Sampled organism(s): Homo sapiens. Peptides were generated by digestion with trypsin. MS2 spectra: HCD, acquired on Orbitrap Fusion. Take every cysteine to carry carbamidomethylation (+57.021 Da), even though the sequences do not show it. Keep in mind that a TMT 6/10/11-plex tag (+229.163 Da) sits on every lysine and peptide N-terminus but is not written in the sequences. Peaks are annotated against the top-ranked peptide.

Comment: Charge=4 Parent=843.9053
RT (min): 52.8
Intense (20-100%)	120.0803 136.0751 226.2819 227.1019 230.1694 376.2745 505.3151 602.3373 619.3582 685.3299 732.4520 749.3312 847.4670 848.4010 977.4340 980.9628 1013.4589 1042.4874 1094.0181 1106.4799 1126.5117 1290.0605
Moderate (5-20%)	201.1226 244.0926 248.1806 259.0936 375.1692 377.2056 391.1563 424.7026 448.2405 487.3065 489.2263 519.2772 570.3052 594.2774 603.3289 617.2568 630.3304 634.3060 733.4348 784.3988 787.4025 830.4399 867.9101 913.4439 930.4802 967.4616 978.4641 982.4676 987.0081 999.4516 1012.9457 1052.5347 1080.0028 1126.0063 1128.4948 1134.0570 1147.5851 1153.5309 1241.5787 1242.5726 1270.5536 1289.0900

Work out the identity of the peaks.
376.27 -> y1, 505.32 -> y2, 619.36 -> y3, 732.45 -> y4, 847.47 -> y5, 930.48 -> y13²⁺, 987.01 -> y14²⁺, 1052.53 -> y15²⁺, 1134.06 -> y16²⁺, 377.21 -> b1, 448.24 -> b2, 519.28 -> b3, 634.31 -> b4, 749.33 -> b5, 848.40 -> b6, 977.43 -> b7, 1106.48 -> b8, 1012.95 -> b15²⁺, 1126.01 -> b17²⁺, 487.31 -> y2-H2O, 602.34 -> y3-NH3, 830.44 -> y5-NH3, 570.31 -> b4-CH4SO, 685.33 -> b5-CH4SO, 784.40 -> b6-CH4SO, 913.44 -> b7-CH4SO, 1042.49 -> b8-CH4SO, 227.10 -> int. PE, 244.09 -> int. QD, 259.09 -> int. EE, 391.16 -> int. FQD, 617.26 -> int. PEFQD, 120.08 -> immonium F, 136.08 -> immonium Y, 230.17 -> cleaved tag, 1126.51 -> b17²⁺ iso1

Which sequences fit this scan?
M[Oxidation]AADDVEEYMIERPEPEFQDLNEK [99%]

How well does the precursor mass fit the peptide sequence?
Theoretical m/z 843.9059; mass error -0.7 ppm.

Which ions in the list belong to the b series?
b1, b2, b3, b4, b5, b6, b7, b8, b15 and b17.

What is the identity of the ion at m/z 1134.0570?
The signal at m/z 1134.0570 corresponds to y16²⁺, namely the last 16 residues (YMIERPEPEFQDLNEK), charge 2+.